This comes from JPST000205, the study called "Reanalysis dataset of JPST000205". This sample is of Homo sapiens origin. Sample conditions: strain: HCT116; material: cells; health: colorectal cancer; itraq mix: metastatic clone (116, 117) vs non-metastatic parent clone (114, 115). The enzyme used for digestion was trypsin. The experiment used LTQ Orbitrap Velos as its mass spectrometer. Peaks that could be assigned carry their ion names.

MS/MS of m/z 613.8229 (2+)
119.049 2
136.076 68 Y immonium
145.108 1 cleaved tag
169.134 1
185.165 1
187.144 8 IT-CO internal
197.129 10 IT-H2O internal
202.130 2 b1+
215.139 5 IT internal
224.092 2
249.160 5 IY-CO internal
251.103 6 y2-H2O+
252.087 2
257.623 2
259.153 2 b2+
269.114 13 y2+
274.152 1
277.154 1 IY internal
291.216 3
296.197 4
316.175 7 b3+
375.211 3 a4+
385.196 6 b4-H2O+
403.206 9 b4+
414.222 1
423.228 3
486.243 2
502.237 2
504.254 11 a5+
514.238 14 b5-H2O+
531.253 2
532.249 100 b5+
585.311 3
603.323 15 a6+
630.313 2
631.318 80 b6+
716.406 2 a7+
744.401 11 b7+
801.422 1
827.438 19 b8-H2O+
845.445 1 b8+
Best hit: [iTRAQ4plex]-GGGSEVITIYS 99%
Mass error: +0.0 ppm
Bonds covered: 9 of 10
Source protein: Solute carrier family 12 member 6 (SLC12A6, Q9UHW9)
Protein positions: 1140-1150
Measured neutral mass: 1225.631 Da